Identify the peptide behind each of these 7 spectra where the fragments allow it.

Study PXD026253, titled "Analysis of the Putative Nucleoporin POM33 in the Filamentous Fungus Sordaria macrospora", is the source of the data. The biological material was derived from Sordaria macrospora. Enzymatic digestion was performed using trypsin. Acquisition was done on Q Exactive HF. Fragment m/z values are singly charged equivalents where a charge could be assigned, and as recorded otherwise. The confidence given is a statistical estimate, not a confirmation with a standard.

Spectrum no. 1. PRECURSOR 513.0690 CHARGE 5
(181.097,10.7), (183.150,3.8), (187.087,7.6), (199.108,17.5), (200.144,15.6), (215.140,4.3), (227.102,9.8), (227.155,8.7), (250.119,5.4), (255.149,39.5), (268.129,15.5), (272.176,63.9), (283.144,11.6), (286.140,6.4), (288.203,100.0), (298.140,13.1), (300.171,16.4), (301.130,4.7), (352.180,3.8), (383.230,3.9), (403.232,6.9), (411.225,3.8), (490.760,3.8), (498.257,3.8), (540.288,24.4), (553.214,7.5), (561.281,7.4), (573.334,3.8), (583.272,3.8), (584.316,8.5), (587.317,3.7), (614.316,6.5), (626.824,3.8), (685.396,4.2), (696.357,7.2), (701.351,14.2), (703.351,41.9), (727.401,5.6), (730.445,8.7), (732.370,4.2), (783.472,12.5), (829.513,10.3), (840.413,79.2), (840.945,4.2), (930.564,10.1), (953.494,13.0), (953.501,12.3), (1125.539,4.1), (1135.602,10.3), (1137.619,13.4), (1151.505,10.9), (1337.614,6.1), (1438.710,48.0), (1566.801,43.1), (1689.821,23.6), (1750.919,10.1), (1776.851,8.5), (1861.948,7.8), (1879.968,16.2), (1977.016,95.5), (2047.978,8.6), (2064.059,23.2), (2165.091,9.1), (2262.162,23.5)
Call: WLPTSPEALKGEDALIHYHDLR
How sure: 0.99
Ion assignments:
(181.097,10.7) <int(PT-18)>, (183.150,3.8) <unassigned>, (187.087,7.6) <unassigned>, (199.108,17.5) <int(PT)>, (200.144,15.6) <unassigned>, (215.140,4.3) <unassigned>, (227.102,9.8) <int(PE)>, (227.155,8.7) <unassigned>, (250.119,5.4) <unassigned>, (255.149,39.5) <unassigned>, (268.129,15.5) <int(PTS-18)>, (272.176,63.9) <a2>, (283.144,11.6) <unassigned>, (286.140,6.4) <int(PTS)>, (288.203,100.0) <y2>, (298.140,13.1) <int(PEA)>, (300.171,16.4) <b2>, (301.130,4.7) <int(HY)>, (352.180,3.8) <y5^2>, (383.230,3.9) <unassigned>, (403.232,6.9) <y3>, (411.225,3.8) <int(PEAL)>, (490.760,3.8) <unassigned>, (498.257,3.8) <unassigned>, (540.288,24.4) <y4>, (553.214,7.5) <int(HYHD)>, (561.281,7.4) <unassigned>, (573.334,3.8) <unassigned>, (583.272,3.8) <int(PTSPEA)>, (584.316,8.5) <y15^3>, (587.317,3.7) <unassigned>, (614.316,6.5) <unassigned>, (626.824,3.8) <y10^2>, (685.396,4.2) <unassigned>, (696.357,7.2) <unassigned>, (701.351,14.2) <unassigned>, (703.351,41.9) <y5>, (727.401,5.6) <unassigned>, (730.445,8.7) <unassigned>, (732.370,4.2) <unassigned>, (783.472,12.5) <unassigned>, (829.513,10.3) <unassigned>, (840.413,79.2) <y6>, (840.945,4.2) <unassigned>, (930.564,10.1) <unassigned>, (953.494,13.0) <y7>, (953.501,12.3) <unassigned>, (1125.539,4.1) <unassigned>, (1135.602,10.3) <unassigned>, (1137.619,13.4) <y9>, (1151.505,10.9) <unassigned>, (1337.614,6.1) <unassigned>, (1438.710,48.0) <y12>, (1566.801,43.1) <y13>, (1689.821,23.6) <unassigned>, (1750.919,10.1) <y15>, (1776.851,8.5) <unassigned>, (1861.948,7.8) <y16-18>, (1879.968,16.2) <y16>, (1977.016,95.5) <y17>, (2047.978,8.6) <unassigned>, (2064.059,23.2) <y18>, (2165.091,9.1) <y19>, (2262.162,23.5) <y20>

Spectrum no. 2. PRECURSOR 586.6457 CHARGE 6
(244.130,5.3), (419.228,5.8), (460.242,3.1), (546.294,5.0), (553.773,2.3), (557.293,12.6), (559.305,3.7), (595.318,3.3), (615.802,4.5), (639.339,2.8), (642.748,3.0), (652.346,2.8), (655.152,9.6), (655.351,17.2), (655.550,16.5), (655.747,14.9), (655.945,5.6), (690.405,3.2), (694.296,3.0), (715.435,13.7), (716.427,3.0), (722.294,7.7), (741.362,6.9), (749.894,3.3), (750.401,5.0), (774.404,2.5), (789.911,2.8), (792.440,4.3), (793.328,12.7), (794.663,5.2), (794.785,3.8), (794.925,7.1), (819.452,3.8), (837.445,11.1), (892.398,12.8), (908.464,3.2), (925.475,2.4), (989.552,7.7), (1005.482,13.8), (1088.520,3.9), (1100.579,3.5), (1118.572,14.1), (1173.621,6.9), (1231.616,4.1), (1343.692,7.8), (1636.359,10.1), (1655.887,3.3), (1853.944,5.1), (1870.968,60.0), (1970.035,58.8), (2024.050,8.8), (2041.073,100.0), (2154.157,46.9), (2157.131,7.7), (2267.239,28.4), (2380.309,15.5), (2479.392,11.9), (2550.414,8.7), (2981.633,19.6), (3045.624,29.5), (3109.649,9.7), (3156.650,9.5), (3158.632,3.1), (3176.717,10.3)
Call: AATPEGM(ox)GPHAVILLAVSERPFHQAVEYVRPR
How sure: 0.99
Ion assignments:
(244.130,5.3) <b3>, (419.228,5.8) <unassigned>, (460.242,3.1) <unassigned>, (546.294,5.0) <unassigned>, (553.773,2.3) <unassigned>, (557.293,12.6) <unassigned>, (559.305,3.7) <y9^2>, (595.318,3.3) <y14^3>, (615.802,4.5) <b13-18^2>, (639.339,2.8) <unassigned>, (642.748,3.0) <unassigned>, (652.346,2.8) <unassigned>, (655.152,9.6) <unassigned>, (655.351,17.2) <unassigned>, (655.550,16.5) <unassigned>, (655.747,14.9) <unassigned>, (655.945,5.6) <unassigned>, (690.405,3.2) <y5>, (694.296,3.0) <unassigned>, (715.435,13.7) <unassigned>, (716.427,3.0) <unassigned>, (722.294,7.7) <unassigned>, (741.362,6.9) <unassigned>, (749.894,3.3) <y12^2>, (750.401,5.0) <y12^2 isotope>, (774.404,2.5) <unassigned>, (789.911,2.8) <unassigned>, (792.440,4.3) <unassigned>, (793.328,12.7) <unassigned>, (794.663,5.2) <unassigned>, (794.785,3.8) <unassigned>, (794.925,7.1) <unassigned>, (819.452,3.8) <y6>, (837.445,11.1) <unassigned>, (892.398,12.8) <unassigned>, (908.464,3.2) <unassigned>, (925.475,2.4) <unassigned>, (989.552,7.7) <y8>, (1005.482,13.8) <unassigned>, (1088.520,3.9) <unassigned>, (1100.579,3.5) <y9-17>, (1118.572,14.1) <unassigned>, (1173.621,6.9) <unassigned>, (1231.616,4.1) <unassigned>, (1343.692,7.8) <unassigned>, (1636.359,10.1) <y29^2>, (1655.887,3.3) <unassigned>, (1853.944,5.1) <y15-17>, (1870.968,60.0) <y15>, (1970.035,58.8) <y16>, (2024.050,8.8) <y17-17>, (2041.073,100.0) <y17>, (2154.157,46.9) <y18>, (2157.131,7.7) <unassigned>, (2267.239,28.4) <y19>, (2380.309,15.5) <y20>, (2479.392,11.9) <y21>, (2550.414,8.7) <y22>, (2981.633,19.6) <y27-64>, (3045.624,29.5) <y27>, (3109.649,9.7) <unassigned>, (3156.650,9.5) <y28-18>, (3158.632,3.1) <unassigned>, (3176.717,10.3) <unassigned>

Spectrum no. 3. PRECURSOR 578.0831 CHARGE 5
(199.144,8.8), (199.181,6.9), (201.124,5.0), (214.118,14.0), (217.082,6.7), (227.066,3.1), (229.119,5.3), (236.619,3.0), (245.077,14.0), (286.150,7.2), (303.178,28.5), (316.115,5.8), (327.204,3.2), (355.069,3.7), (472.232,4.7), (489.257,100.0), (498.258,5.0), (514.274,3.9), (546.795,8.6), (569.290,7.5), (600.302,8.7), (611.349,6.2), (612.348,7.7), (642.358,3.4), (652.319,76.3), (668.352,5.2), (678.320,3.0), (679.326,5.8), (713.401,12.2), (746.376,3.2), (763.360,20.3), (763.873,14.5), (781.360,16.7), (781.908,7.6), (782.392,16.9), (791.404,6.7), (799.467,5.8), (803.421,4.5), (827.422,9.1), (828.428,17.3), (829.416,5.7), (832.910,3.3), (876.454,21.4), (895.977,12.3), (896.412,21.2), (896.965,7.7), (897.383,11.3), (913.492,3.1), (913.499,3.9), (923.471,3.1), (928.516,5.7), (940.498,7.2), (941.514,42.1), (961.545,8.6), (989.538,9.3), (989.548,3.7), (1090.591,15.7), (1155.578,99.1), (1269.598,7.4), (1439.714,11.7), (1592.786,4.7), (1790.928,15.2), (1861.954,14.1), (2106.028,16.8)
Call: VVKPHEADLTTGKDALDAEDEYWQR
How sure: 0.90
Ion assignments:
(199.144,8.8) <b2>, (199.181,6.9) <unassigned>, (201.124,5.0) <int(DL-28)>, (214.118,14.0) <unassigned>, (217.082,6.7) <int(ED-28)>, (227.066,3.1) <int(ED-18)>, (229.119,5.3) <int(DL)>, (236.619,3.0) <y3-17^2>, (245.077,14.0) <int(ED)>, (286.150,7.2) <y2-17>, (303.178,28.5) <y2>, (316.115,5.8) <int(EAD)>, (327.204,3.2) <unassigned>, (355.069,3.7) <unassigned>, (472.232,4.7) <y3-17>, (489.257,100.0) <y3>, (498.258,5.0) <unassigned>, (514.274,3.9) <unassigned>, (546.795,8.6) <unassigned>, (569.290,7.5) <unassigned>, (600.302,8.7) <unassigned>, (611.349,6.2) <unassigned>, (612.348,7.7) <unassigned>, (642.358,3.4) <unassigned>, (652.319,76.3) <y4>, (668.352,5.2) <unassigned>, (678.320,3.0) <unassigned>, (679.326,5.8) <unassigned>, (713.401,12.2) <unassigned>, (746.376,3.2) <unassigned>, (763.360,20.3) <y5-18>, (763.873,14.5) <unassigned>, (781.360,16.7) <y5>, (781.908,7.6) <b15^2>, (782.392,16.9) <unassigned>, (791.404,6.7) <unassigned>, (799.467,5.8) <unassigned>, (803.421,4.5) <unassigned>, (827.422,9.1) <unassigned>, (828.428,17.3) <unassigned>, (829.416,5.7) <unassigned>, (832.910,3.3) <unassigned>, (876.454,21.4) <b8>, (895.977,12.3) <b17^2>, (896.412,21.2) <unassigned>, (896.965,7.7) <unassigned>, (897.383,11.3) <unassigned>, (913.492,3.1) <unassigned>, (913.499,3.9) <unassigned>, (923.471,3.1) <unassigned>, (928.516,5.7) <unassigned>, (940.498,7.2) <unassigned>, (941.514,42.1) <unassigned>, (961.545,8.6) <a9>, (989.538,9.3) <b9>, (989.548,3.7) <unassigned>, (1090.591,15.7) <b10>, (1155.578,99.1) <unassigned>, (1269.598,7.4) <unassigned>, (1439.714,11.7) <unassigned>, (1592.786,4.7) <unassigned>, (1790.928,15.2) <b17>, (1861.954,14.1) <b18>, (2106.028,16.8) <b20>

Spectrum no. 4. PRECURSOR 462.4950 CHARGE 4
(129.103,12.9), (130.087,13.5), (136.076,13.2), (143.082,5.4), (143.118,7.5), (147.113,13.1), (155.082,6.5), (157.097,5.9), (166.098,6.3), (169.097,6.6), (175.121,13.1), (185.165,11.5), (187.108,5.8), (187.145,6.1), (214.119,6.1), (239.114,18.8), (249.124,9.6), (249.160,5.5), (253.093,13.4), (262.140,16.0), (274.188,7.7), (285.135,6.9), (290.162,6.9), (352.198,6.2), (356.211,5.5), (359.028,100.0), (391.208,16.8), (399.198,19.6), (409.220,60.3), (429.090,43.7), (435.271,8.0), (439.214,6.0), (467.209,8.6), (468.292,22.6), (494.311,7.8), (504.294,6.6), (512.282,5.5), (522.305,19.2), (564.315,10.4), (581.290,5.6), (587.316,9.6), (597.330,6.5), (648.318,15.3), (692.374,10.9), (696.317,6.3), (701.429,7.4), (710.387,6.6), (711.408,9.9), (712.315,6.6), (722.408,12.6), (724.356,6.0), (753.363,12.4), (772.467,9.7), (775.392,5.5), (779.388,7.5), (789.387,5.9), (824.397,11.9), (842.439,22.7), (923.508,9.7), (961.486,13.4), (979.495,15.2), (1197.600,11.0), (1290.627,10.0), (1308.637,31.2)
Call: HTLGIQAFHTQTLHDK
How sure: 0.99
Ion assignments:
(129.103,12.9) <y1-18>, (130.087,13.5) <y1-17>, (136.076,13.2) <unassigned>, (143.082,5.4) <unassigned>, (143.118,7.5) <unassigned>, (147.113,13.1) <y1>, (155.082,6.5) <unassigned>, (157.097,5.9) <unassigned>, (166.098,6.3) <unassigned>, (169.097,6.6) <unassigned>, (175.121,13.1) <unassigned>, (185.165,11.5) <unassigned>, (187.108,5.8) <unassigned>, (187.145,6.1) <unassigned>, (214.119,6.1) <unassigned>, (239.114,18.8) <b2>, (249.124,9.6) <unassigned>, (249.160,5.5) <unassigned>, (253.093,13.4) <unassigned>, (262.140,16.0) <y2>, (274.188,7.7) <unassigned>, (285.135,6.9) <unassigned>, (290.162,6.9) <unassigned>, (352.198,6.2) <b3>, (356.211,5.5) <unassigned>, (359.028,100.0) <unassigned>, (391.208,16.8) <b4-18>, (399.198,19.6) <y3>, (409.220,60.3) <b4>, (429.090,43.7) <unassigned>, (435.271,8.0) <unassigned>, (439.214,6.0) <unassigned>, (467.209,8.6) <unassigned>, (468.292,22.6) <unassigned>, (494.311,7.8) <a5>, (504.294,6.6) <b5-18>, (512.282,5.5) <y4>, (522.305,19.2) <b5>, (564.315,10.4) <unassigned>, (581.290,5.6) <unassigned>, (587.316,9.6) <unassigned>, (597.330,6.5) <unassigned>, (648.318,15.3) <unassigned>, (692.374,10.9) <unassigned>, (696.317,6.3) <unassigned>, (701.429,7.4) <unassigned>, (710.387,6.6) <unassigned>, (711.408,9.9) <unassigned>, (712.315,6.6) <unassigned>, (722.408,12.6) <unassigned>, (724.356,6.0) <y6-17>, (753.363,12.4) <unassigned>, (772.467,9.7) <unassigned>, (775.392,5.5) <unassigned>, (779.388,7.5) <unassigned>, (789.387,5.9) <unassigned>, (824.397,11.9) <unassigned>, (842.439,22.7) <y7>, (923.508,9.7) <unassigned>, (961.486,13.4) <y8-18>, (979.495,15.2) <y8>, (1197.600,11.0) <y10>, (1290.627,10.0) <unassigned>, (1308.637,31.2) <y11-17>

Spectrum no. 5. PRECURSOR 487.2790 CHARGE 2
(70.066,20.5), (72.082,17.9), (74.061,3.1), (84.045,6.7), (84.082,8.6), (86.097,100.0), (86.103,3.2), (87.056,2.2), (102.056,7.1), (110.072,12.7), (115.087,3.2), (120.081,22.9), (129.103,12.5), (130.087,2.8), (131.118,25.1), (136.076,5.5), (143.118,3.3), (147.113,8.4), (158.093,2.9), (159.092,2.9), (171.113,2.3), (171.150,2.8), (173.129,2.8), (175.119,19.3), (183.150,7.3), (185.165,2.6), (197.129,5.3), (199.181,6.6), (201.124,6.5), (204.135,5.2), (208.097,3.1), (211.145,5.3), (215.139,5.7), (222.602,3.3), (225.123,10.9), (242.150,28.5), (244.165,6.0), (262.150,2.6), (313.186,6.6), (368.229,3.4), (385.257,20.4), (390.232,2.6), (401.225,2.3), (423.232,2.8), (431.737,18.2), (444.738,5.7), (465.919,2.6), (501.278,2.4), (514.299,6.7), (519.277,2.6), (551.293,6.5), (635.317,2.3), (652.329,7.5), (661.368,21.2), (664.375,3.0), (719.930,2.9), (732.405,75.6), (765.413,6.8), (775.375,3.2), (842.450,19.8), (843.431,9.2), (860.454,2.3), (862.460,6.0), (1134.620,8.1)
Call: LQAREATGK
How sure: 0.50
Ion assignments:
(70.066,20.5) <unassigned>, (72.082,17.9) <unassigned>, (74.061,3.1) <immonium T>, (84.045,6.7) <immonium E-18>, (84.082,8.6) <immonium K-17>, (86.097,100.0) <immonium L/I>, (86.103,3.2) <unassigned>, (87.056,2.2) <unassigned>, (102.056,7.1) <immonium E>, (110.072,12.7) <unassigned>, (115.087,3.2) <unassigned>, (120.081,22.9) <unassigned>, (129.103,12.5) <y1-18>, (130.087,2.8) <y1-17>, (131.118,25.1) <unassigned>, (136.076,5.5) <unassigned>, (143.118,3.3) <unassigned>, (147.113,8.4) <y1>, (158.093,2.9) <unassigned>, (159.092,2.9) <unassigned>, (171.113,2.3) <unassigned>, (171.150,2.8) <unassigned>, (173.129,2.8) <unassigned>, (175.119,19.3) <unassigned>, (183.150,7.3) <unassigned>, (185.165,2.6) <unassigned>, (197.129,5.3) <unassigned>, (199.181,6.6) <unassigned>, (201.124,6.5) <unassigned>, (204.135,5.2) <y2>, (208.097,3.1) <unassigned>, (211.145,5.3) <unassigned>, (215.139,5.7) <unassigned>, (222.602,3.3) <unassigned>, (225.123,10.9) <b2-17>, (242.150,28.5) <b2>, (244.165,6.0) <unassigned>, (262.150,2.6) <unassigned>, (313.186,6.6) <b3>, (368.229,3.4) <unassigned>, (385.257,20.4) <unassigned>, (390.232,2.6) <unassigned>, (401.225,2.3) <unassigned>, (423.232,2.8) <unassigned>, (431.737,18.2) <unassigned>, (444.738,5.7) <unassigned>, (465.919,2.6) <unassigned>, (501.278,2.4) <unassigned>, (514.299,6.7) <unassigned>, (519.277,2.6) <unassigned>, (551.293,6.5) <unassigned>, (635.317,2.3) <unassigned>, (652.329,7.5) <b6-17>, (661.368,21.2) <y6>, (664.375,3.0) <unassigned>, (719.930,2.9) <unassigned>, (732.405,75.6) <y7>, (765.413,6.8) <unassigned>, (775.375,3.2) <unassigned>, (842.450,19.8) <y8-18>, (843.431,9.2) <y8-17>, (860.454,2.3) <y8>, (862.460,6.0) <unassigned>, (1134.620,8.1) <unassigned>

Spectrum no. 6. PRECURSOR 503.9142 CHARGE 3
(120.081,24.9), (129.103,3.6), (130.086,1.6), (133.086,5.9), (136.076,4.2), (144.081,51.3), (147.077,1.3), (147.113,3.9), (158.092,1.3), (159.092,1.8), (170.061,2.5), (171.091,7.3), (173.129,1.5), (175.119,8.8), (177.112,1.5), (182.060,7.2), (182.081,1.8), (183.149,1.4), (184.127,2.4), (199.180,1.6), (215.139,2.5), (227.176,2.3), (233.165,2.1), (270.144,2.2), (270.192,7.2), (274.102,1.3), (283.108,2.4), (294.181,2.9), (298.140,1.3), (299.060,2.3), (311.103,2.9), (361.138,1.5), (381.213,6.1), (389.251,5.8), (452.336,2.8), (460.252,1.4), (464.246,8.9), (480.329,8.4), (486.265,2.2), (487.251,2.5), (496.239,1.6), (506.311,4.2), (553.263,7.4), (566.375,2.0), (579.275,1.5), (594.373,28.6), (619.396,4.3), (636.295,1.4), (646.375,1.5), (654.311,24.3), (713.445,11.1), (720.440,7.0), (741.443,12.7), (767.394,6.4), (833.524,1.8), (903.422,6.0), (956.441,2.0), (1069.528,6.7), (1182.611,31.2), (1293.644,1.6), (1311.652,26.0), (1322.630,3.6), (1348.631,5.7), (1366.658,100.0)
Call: no confident match

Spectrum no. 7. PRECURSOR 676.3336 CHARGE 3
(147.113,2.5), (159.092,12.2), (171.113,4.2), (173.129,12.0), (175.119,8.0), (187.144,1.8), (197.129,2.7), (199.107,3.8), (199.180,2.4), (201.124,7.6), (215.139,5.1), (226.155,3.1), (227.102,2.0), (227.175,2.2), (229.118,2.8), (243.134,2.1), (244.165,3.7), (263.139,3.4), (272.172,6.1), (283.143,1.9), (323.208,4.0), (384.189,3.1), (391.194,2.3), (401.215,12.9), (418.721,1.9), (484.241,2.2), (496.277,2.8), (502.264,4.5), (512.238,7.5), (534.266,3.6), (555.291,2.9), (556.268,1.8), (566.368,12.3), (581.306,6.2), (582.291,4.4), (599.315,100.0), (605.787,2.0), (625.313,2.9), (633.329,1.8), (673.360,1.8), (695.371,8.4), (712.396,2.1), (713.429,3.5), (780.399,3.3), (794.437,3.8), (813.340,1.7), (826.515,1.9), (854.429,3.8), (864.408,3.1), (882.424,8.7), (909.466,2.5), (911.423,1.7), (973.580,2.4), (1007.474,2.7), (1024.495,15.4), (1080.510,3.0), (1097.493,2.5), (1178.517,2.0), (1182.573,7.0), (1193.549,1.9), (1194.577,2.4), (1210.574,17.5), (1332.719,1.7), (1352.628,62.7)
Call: unknown